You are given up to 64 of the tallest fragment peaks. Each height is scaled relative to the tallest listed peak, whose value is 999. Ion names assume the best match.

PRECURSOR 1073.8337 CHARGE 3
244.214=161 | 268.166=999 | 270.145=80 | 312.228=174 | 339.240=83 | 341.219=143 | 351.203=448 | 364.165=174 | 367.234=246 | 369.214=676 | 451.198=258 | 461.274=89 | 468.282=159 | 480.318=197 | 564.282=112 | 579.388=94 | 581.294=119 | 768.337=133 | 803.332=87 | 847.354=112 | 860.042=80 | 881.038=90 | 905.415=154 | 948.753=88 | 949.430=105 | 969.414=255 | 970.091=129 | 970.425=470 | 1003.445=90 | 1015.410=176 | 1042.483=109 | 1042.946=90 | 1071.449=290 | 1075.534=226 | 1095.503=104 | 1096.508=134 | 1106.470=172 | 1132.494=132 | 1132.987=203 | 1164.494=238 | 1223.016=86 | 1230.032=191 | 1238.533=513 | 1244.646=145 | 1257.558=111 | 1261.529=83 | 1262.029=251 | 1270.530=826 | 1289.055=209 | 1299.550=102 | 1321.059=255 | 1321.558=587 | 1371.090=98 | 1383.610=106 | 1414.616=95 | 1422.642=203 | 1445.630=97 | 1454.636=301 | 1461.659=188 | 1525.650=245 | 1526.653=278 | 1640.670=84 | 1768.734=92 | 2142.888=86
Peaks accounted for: 364.17 [y3 +GC[Carbamidomethyl]K]; 451.20 [y4 +S]; 564.28 [y5 +L]; 768.34 [y7 +GM[Oxidation]]; 969.41 [y9 +SN]; 1106.47 [y10 +H]; 1321.56 [y12 +SQ]; 1525.65 [y14 +GF]; 1640.67 [y15 +D]; 1768.73 [y16 +Q]; 1042.95 [y20++]; 1071.45 [y21++ +G]; 1164.49 [y22++ +W]; 1270.53 [y24++ +PD]; 1321.06 [y25++ +T]; 1454.64 [y28++ +PAV]; 970.09 [y28+++]; 312.23 [b3 +VIV]; 480.32 [b5 +PA]; 579.39 [b6 +V]; 905.42 [y9-CH4SO]; 1257.56 [y12-CH4SO]; 1461.66 [y14-CH4SO]; 1132.49 [y22-CH4SO++]; 1238.53 [y24-CH4SO++]; 1261.53 [y24-H2O++]; 1262.03 [y24-NH3++]; 1289.06 [y25-CH4SO++]; 1422.64 [y28-CH4SO++]; 1445.63 [y28-H2O++]; 268.17 [int. VPA]; 367.23 [int. VPAV]; 369.21 [int. PAVT]; 581.29 [int. PAVTPD]; 1132.99 [y22-CH4SO++ 13C]; 1526.65 [y14 13C]
ID: VIVPAVTPDWGSSAAQDGFSQHSNGM[Oxidation]LSGC[Carbamidomethyl]K
ID confidence: 99%
PTMs: oxidation on M26 and carbamidomethylation on C30; Precursor error: +1.0 ppm; Cleavages seen: 17 of 30; Protein: NADP-dependent alcohol dehydrogenase, putative (EHI_107210, C4M162); Position in protein: 87-117; Organism: Entamoeba histolytica; Residues whose order the peaks leave open: V1-V3, P4-A5, P8-D9, S12-A15, G18-F19, S20-Q21, S23-N24, G25-M26, G29-K31

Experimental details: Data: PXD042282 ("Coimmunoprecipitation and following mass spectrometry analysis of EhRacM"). Sample: Entamoeba histolytica HM-1:IMSS. Sample conditions: strain: HM-1:IMSS; material: trophozoites; genotype: HA-EhRacM overexpression; treatment: DSP crosslinking; medium: BIS medium; extract: anti-HA co-immunoprecipitation eluate. Protease for the digest: trypsin. Data were collected on Orbitrap Fusion Lumos.